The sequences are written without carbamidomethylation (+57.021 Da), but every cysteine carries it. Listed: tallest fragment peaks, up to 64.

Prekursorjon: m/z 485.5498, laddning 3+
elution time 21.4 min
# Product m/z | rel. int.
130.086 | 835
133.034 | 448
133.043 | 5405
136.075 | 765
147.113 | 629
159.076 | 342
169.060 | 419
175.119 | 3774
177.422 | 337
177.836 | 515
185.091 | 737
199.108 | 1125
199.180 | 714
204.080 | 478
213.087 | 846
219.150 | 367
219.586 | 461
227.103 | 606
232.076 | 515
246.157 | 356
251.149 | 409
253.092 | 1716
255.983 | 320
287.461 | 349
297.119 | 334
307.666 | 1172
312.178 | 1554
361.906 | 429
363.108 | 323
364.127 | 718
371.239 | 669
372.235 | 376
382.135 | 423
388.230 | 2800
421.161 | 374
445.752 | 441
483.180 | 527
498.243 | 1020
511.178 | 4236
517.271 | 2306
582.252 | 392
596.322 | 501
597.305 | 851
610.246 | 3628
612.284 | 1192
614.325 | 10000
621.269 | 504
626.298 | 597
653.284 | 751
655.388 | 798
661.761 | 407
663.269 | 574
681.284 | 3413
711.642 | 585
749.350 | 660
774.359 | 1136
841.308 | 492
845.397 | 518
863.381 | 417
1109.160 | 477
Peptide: HDEEVACPEGGVR - 0.99
PTMs: only the fixed ones
Calculated monoisotopic mass: 1453.6256 Da
Precursor mass error: +1.4 ppm
Bonds covered: 9 of 12
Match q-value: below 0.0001
Source protein: Lysyl oxidase homolog 2 (Loxl2, P58022)
Position in protein: 526-538
Fragment matches:
ion	m/z
y1	175.119
y4	388.230
y5	517.271
y6	614.325
y6^2+	307.666
y7	774.359
y8	845.397
b2	253.092
b3	382.135
b4	511.178
b5	610.246
b6	681.284
b7	841.308
b7^2+	421.161
b3-H2O	364.127
b6-H2O	663.269
a4	483.180
a5	582.252
a6	653.284
internal PE-CO	199.108
internal AC-CO	204.080
internal PE	227.103
internal AC	232.076
imm(C(cam))	133.043

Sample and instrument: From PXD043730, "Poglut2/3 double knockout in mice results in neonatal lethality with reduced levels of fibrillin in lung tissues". Sampled organism(s): Mus musculus. The study tests how loss of POGLUT2/3-mediated O-glucosylation affects fibrillins and other extracellular matrix proteins in mice. Primary fibroblasts from Poglut2/3 double knockout and wild-type mice were cultured, and conditioned medium and deposited extracellular matrix were analysed by glycoproteomics and label-free proteomics. The proteins were cleaved with trypsin. Spectra were acquired by HCD fragmentation; the instrument was Q Exactive.